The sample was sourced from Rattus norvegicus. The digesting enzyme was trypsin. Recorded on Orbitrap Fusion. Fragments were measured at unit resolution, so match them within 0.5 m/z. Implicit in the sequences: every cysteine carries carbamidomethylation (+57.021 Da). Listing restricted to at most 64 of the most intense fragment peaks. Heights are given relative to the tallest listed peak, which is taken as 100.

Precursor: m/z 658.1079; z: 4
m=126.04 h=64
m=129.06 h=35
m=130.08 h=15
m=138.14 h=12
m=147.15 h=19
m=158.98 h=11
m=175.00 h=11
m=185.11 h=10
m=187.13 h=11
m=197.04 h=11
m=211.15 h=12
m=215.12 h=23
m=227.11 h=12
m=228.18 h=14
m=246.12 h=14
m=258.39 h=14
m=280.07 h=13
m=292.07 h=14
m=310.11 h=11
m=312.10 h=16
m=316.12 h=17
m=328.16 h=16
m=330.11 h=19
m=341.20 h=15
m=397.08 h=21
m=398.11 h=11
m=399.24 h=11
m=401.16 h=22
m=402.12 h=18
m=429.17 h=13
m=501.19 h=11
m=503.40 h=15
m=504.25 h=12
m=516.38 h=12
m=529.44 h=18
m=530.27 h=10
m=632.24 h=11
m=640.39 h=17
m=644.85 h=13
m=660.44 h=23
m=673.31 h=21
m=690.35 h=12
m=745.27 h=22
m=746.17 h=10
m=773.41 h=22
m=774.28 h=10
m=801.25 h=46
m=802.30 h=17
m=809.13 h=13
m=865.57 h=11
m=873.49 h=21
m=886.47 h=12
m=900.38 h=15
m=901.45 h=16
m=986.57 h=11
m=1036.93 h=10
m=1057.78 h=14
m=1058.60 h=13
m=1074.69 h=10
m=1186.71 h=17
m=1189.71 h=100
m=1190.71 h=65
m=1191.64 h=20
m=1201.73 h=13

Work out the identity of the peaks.
y1 = 147.15, y2 = 246.12, y5 = 503.40, y6 = 632.24, y8 = 873.49, y9 = 986.57, y10 = 1057.78, y10 2+ = 529.44, y11 = 1186.71, y12 2+ = 644.85, y15 2+ = 809.13, y16 2+ = 865.57, b3 = 310.11, b4 = 397.08, b6 = 673.31, b7 = 801.25, b7 2+ = 401.16, b8 = 900.38, y1-H2O = 129.06, y2-H2O = 228.18, b3-H2O = 292.07, y3-NH3 or b6-H2O 2+ = 328.16, y7 or y20 3+ = 745.27, b7 isotope = 802.30

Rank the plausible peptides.
TAHSFEQVLTDITEAIKLETGVVK
Chance of being right: 0.99
Other candidates: none in contention

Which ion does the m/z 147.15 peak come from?
That's y1 at m/z 147.15, in other words the last residue (K), charge 1+.

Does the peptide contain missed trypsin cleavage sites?
Missed cleavages: 1; C-terminal to K17.